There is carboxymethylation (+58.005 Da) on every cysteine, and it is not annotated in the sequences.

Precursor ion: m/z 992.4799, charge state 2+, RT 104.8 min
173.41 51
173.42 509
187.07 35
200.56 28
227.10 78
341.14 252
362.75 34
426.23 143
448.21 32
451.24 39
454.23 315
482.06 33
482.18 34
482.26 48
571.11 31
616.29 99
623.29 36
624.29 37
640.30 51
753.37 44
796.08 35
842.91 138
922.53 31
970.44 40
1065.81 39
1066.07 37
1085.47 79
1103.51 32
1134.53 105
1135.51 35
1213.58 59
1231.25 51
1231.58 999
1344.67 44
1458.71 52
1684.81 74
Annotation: 1134.53 -> y10, 1231.58 -> y11 +P, 616.29 -> y11^2+, 1344.67 -> y12 +L, 1458.71 -> y13 +N, 1684.81 -> y15 +PE, 842.91 -> y15^2+, 187.07 -> b2 +DA, 640.30 -> b6, 753.37 -> b7 +L, 1213.58 -> y11-18, 227.10 -> PE internal, 341.14 -> PEN internal, 454.23 -> IPEN internal
Candidate: DAIPENLPPLT[Formyl]ADFAEDK
Confidence in the match: long shot, 35%
Neutral mass: 1982.945 Da

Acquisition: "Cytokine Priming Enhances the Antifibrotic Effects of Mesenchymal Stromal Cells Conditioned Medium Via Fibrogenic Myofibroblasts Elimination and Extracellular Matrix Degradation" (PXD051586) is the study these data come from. Sample organism: Homo sapiens. Recorded for this sample: strain: adipose-derived mesenchymal stromal cells; material: conditioned medium; treatment: none (resting); extract: proteins retained on 3 kDa filter. Protein digestion was performed with trypsin. Mass spectrometer used: Orbitrap Fusion.